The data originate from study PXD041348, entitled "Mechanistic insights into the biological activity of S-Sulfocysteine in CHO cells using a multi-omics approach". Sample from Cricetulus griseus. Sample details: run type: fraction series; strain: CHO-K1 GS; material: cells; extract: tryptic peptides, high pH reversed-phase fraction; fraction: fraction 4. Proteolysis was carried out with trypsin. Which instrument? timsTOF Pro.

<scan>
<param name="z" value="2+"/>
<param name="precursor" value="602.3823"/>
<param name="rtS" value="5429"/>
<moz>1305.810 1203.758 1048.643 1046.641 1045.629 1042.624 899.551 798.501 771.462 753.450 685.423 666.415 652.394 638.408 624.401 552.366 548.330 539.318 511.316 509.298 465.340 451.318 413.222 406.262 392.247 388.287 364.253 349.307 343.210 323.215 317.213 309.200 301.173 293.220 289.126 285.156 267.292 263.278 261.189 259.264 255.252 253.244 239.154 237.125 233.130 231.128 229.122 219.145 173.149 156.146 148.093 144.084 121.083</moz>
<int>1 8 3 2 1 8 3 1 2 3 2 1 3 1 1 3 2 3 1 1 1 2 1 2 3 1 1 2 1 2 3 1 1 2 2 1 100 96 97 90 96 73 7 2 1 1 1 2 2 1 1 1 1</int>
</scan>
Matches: {"(tmtpro)-TIFLLHR": "very likely"}
Backbone bonds with an ion: 3 of 6 | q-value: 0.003 | Taxon: Cricetulus griseus | Measured neutral mass: 1202.750 Da | Residues the ladder does not order: L4-R7
Ion assignments: 343.210 (y5^2+) | 406.262 (b1) | 666.415 (b3) | 685.423 (y5) | 798.501 (y6) | 1203.758 (prec)